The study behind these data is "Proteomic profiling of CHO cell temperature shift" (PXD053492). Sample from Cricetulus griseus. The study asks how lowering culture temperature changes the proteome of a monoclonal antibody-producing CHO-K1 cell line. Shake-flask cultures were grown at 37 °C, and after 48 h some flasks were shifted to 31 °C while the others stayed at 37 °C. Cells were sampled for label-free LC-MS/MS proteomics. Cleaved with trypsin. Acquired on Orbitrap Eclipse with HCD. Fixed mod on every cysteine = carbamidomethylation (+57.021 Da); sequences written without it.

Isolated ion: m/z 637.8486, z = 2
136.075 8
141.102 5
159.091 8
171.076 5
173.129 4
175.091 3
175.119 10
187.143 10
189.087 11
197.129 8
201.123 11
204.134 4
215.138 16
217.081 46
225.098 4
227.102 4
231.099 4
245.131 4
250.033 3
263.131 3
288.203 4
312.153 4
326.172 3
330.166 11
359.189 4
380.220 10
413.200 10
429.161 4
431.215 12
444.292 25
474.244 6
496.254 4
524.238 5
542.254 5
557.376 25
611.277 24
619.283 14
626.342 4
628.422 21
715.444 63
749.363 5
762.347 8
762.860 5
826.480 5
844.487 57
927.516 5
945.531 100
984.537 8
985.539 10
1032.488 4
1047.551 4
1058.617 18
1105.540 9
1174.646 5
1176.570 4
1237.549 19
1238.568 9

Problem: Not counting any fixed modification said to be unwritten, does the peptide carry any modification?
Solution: None to report.

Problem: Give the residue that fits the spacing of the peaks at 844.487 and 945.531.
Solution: The separation is 101.044, consistent with threonine (T) at residue mass 101.048.

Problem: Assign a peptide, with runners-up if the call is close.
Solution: TDITESALGVLR
Confidence: 0.99

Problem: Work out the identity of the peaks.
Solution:
945.53,y9
715.44,y7
844.49,y8
217.08,b2
444.29,y4
557.38,y5
1058.62,y10
215.14,int. IT
431.22,b4
330.17,b3
189.09,a2
187.14,int. IT-CO
175.12,y1
413.20,b4-H2O
197.13,int. IT-H2O
826.48,y8-H2O
927.52,y9-H2O
231.10,int. TE
288.20,y2
312.15,b3-H2O
Likely co-fragmented peptide: HSTGIDIGDSLTIPDEFTEDEKK (4+, m/z 637.56): b2 225.10, b5 496.25, b6 611.28, y6 749.36, y10 1237.55